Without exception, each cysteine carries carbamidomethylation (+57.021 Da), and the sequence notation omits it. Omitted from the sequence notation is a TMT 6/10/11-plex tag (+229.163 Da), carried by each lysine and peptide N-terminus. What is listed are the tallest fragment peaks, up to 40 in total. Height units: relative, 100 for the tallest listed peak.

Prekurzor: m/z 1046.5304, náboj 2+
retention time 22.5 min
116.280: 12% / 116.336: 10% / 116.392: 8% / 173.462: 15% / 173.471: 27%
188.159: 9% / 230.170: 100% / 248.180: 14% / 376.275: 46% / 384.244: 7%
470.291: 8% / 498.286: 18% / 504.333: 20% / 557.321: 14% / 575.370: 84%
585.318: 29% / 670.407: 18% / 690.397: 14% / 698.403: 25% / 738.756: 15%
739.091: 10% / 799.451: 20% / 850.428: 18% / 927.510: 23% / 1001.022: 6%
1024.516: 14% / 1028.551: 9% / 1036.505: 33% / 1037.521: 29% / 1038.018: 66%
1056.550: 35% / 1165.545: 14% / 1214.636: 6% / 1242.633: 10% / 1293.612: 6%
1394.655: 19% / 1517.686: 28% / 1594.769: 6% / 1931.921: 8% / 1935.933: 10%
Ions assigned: 376.275 is y1; 504.333 is y2; 575.370 is y3; 690.397 is y4; 850.428 is y5; 1036.505 is y6; 1165.545 is y7; 1293.612 is y8; 1394.655 is y9; 1594.769 is y11; 384.244 is b2; 498.286 is b3; 585.318 is b4; 698.403 is b5; 799.451 is b6; 927.510 is b7; 1056.550 is b8; 1242.633 is b9; 1517.686 is b11; 470.291 is a3; 557.321 is a4; 670.407 is a5; 1028.551 is a8; 1214.636 is a9; 1037.521 is prec-H2O 2+; 1038.018 is prec-NH3 2+; 230.170 is cleaved tag
Shortlist:
1. PGNSITQEWCDAQK, probability 99%
Error: +0.1 ppm; Bonds covered: 12 of 13; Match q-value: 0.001; Protein's organism: Chaetomium thermophilum; Precursor neutral mass: 2091.046 Da

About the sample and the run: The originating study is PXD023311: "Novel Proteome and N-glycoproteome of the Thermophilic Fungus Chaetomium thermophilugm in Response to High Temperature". Sample species: Thermochaetoides thermophila. Recorded for this sample: strain: CGMCC 3.17990; material: mycelium; medium: CCM medium; time: 3 days growth; temperature: 30, 50 and 55 °C mixed in one TMT set; fraction: 15. Cleavage enzyme: trypsin. Setup: Q Exactive Plus, HCD.